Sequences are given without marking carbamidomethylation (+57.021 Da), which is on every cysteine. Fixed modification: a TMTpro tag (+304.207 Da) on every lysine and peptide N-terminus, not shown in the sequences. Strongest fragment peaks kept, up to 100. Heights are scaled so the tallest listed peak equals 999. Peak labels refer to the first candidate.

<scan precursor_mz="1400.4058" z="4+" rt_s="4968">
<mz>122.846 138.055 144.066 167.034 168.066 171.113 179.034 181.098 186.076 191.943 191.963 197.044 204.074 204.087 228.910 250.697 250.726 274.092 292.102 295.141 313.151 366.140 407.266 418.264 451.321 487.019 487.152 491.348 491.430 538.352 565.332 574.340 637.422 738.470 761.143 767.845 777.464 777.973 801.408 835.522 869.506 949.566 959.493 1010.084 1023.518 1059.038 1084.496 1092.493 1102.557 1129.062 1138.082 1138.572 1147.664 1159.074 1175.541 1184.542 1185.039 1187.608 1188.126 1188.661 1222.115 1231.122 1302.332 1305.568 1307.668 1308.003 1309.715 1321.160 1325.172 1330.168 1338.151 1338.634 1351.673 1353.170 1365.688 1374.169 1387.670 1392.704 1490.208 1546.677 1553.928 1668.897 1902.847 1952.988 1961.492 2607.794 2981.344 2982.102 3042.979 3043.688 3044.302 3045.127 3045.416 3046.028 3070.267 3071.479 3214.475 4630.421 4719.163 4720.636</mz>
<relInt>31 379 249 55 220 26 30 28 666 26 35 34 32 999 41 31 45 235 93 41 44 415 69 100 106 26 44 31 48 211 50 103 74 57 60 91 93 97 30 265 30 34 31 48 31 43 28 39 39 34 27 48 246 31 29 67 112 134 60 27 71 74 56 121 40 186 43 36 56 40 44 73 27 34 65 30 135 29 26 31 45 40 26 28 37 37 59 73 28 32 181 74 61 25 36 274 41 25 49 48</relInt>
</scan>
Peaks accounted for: y1 +K 451.321, y2 +S 538.352, y3 +V 637.422, y4 +T 738.470, y5 +P 835.522, y5(2+) 418.264, y6 +N 949.566, y8 +PT 1147.664, y8(2+) 574.340, y12 1553.928, y12(2+) 777.464, y14(2+) +PS 869.506, y17(2+) +PPS 1010.084, b4 801.408, b8 1305.568, b11 +GPS 1546.677, b15 1902.847, b18(2+) +PPS 1092.493, b20(2+) +PS 1184.542, b23(2+) +PPL 1338.151, b24(2+) +V 1387.670, y8-H2O(2+) 565.332, b20-H2O(2+) 1175.541, HexNAc fragment 138.055, HexNAc fragment 144.066, HexNAc-2H2O 168.066, HexNAc-H2O 186.076, HexNAc 204.087, NeuAc-H2O 274.092, NeuAc 292.102, HexHexNAc 366.140, Y0(3+) 1307.668, internal-PTN-H2O 295.141, internal-PTN 313.151, internal-PPLV 407.266, b20(2+) 13C 1185.039
Best candidate: EETHCTQDGPSPTTGPPSPSPPLVPTNPTVSK, carrying O-linked sugar of composition HexNAc3Hex3NeuAc2 (+1677.587 Da) at an undetermined site (90%)

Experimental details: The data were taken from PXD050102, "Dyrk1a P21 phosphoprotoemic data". The sample comes from Mus musculus. Sample details: material: whole brain; time: postnatal day 21; extract: phosphopeptide immunoaffinity enrichment. Enzyme used for proteolysis: trypsin. Instrument: Orbitrap Fusion; fragmentation: HCD.